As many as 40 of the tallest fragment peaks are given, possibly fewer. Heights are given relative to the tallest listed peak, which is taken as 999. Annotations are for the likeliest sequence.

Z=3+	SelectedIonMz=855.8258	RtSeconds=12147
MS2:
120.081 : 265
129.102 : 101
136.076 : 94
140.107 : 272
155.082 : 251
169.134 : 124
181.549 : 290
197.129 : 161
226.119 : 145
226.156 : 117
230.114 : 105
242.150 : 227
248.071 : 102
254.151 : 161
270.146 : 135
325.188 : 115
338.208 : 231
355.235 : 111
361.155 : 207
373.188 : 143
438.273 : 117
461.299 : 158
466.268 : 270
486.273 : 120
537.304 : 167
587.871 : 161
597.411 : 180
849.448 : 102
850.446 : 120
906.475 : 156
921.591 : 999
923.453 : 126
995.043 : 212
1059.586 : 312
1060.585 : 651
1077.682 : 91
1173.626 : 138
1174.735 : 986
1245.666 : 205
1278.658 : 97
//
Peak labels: 921.591 [y(8)] | 1174.735 [y(11)] | 120.081 [immonium F] | 361.155 [b(3)] | 597.411 [y(5)] | 254.151 [internal PGV] | 587.871 [y(11)(2+)] | 461.299 [y(8)(2+)] | 906.475 [b(7)] | 226.119 [internal PGA] | 373.188 [internal PGAF] | 486.273 [internal FK[+56.0262]PG] | 438.273 [internal QPVL] | 325.188 [internal PVQ] | 248.071 [b(2)] | 1278.658 [b(11)] | 1077.682 [y(10)]
Suggested sequence: SC[+57.0215]LITFK[+56.0262]PGAFIPGVPVQPVLLR
Estimated probability: 40%
Observed mass: 2564.456 Da

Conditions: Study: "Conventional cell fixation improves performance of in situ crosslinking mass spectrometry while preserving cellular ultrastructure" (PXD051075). Species in the dataset: Escherichia coli and Homo sapiens. Recorded for this sample: strain: A549; material: cells; treatment: no fixation; dose: 1 mM labeling reagent; time: 30 min labeling; medium: Ham's F-12K with 10% FBS. Protein cleavage by trypsin. The fragmentation method was HCD, and the measurements were made on Orbitrap Eclipse.